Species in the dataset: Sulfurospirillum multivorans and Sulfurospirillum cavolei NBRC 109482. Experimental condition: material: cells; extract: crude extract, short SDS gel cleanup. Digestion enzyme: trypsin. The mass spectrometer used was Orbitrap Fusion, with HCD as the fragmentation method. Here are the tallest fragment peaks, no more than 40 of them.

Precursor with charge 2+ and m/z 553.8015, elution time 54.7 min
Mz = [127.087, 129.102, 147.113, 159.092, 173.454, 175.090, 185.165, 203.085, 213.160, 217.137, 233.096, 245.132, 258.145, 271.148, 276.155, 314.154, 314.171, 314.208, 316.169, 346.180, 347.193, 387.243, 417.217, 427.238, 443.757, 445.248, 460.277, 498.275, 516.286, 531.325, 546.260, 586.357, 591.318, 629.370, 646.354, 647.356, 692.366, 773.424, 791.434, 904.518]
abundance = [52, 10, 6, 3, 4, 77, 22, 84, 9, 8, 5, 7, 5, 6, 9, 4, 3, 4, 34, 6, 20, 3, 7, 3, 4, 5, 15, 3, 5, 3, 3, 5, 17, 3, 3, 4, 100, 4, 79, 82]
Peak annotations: 147.113 y1, 276.155 y2, 347.193 y3, 460.277 y4, 591.318 y5, 692.366 y6, 791.434 y7, 904.518 y8, 203.085 b2, 316.169 b3, 516.286 b5, 129.102 y1-H2O, 258.145 y2-H2O, 773.424 y7-H2O, 443.757 y8-H2O++, 498.275 b5-H2O, 175.090 a2, 185.165 LV-CO internal, 213.160 LV internal, 217.137 ML-CO internal, 233.096 TM internal, 245.132 ML internal, 314.171 LAE internal, 314.208 LVT internal, 346.180 TML internal, 417.217 TMLA internal, 445.248 MLVT internal
Rank 1: AMLVTMLAEK (confident)
Calculated mass: 1105.5875 Da; Error: +0.8 ppm; Explained intensity: 87%; Backbone bonds with an ion: 8 of 9; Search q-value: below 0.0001; From protein: Extracellular solute-binding protein, family 1 (SMUL_2868, A0AA86ANI4); Protein positions: 145-154; Organism: Sulfurospirillum multivorans